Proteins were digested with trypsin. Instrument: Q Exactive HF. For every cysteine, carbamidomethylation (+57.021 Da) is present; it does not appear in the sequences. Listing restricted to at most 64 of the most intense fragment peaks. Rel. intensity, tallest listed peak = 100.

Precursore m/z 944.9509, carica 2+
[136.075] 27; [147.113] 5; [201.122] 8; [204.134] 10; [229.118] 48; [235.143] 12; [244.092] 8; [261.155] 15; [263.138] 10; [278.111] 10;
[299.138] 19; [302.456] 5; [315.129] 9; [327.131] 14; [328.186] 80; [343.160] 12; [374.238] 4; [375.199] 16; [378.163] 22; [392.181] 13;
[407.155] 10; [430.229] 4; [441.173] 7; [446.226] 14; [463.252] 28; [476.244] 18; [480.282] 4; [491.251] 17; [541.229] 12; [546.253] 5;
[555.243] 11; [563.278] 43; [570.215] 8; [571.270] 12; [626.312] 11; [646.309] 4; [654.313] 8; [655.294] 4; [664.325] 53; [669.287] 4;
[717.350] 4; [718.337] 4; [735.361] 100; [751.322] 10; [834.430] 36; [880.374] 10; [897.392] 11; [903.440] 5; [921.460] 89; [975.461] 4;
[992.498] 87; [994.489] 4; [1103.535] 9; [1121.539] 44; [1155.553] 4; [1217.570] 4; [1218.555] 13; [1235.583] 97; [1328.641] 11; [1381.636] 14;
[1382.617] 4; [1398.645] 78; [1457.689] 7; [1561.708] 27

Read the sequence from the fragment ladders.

The neutral mass of the precursor (m/z 944.9509, 2+) is 1887.887 Da.

The y-ion series, read from the C-terminus, with a start of 19.018 (water plus a proton):
y1 147.113: +128.095 = K
y2 204.134: +57.021 = G
y3 261.155: +57.021 = G
y4 375.199: +114.044 = N
y5 476.244: +101.045 = T
y6 563.278: +87.034 = S
y7 664.325: +101.047 = T
y8 735.361: +71.036 = A
y9 834.430: +99.069 = V
y10 921.460: +87.030 = S
y11 992.498: +71.038 = A
y12 1121.539: +129.041 = E
y13 1235.583: +114.044 = N
y14 1398.645: +163.062 = Y
y15 1561.708: +163.063 = Y
What remains between the final y ion and the whole peptide (MH+)? 327.19 = residues not identified by this step

b ladder, read from the N-terminal end, beginning with a proton (1.007):
b2 229.118: +228.111 = a gap, perhaps D + L/I, or E + V, or M + P
b3 328.186: +99.068 = V
b4 491.251: +163.065 = Y
b5 654.313: +163.062 = Y
b7 897.392: +243.079 = a gap, perhaps D + Q, or E + N

Reading, N- to C-terminus: (228.111 Da)VYYNEASVATSTNGGK (unresolved stretches are given as masses).

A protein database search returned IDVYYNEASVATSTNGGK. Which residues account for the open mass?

Gap 228.111 -> ID (228.111)
Total: 1887.885 Da calculated, 1887.887 Da from the precursor.

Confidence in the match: 0.99
Explained peaks:
ion	m/z
Imm-Y	136.075
y1	147.113
a2	201.122
y2	204.134
b2	229.118
internal VY-28	235.143
internal NE	244.092
y3	261.155
internal VY	263.138
internal YN	278.111
internal YY-28	299.138
internal NEA	315.129
internal YY	327.131
b3	328.186
y4	375.199
internal DVY	378.163
internal YNE	407.155
internal YYN	441.173
a4	463.252
y5	476.244
b4	491.251
internal DVYY	541.229
y6-17	546.253
y6	563.278
internal YYNE	570.215
a5	626.312
y7-18	646.309
b5	654.313
y7	664.325
y8-18	717.350
y8-17	718.337
y8	735.361
b6-17	751.322
y9	834.430
b7-17	880.374
b7	897.392
y10	921.460
y11	992.498
y12-18	1103.535
y12	1121.539
y13-18	1217.570
y13-17	1218.555
y13	1235.583
y14	1398.645
y15	1561.708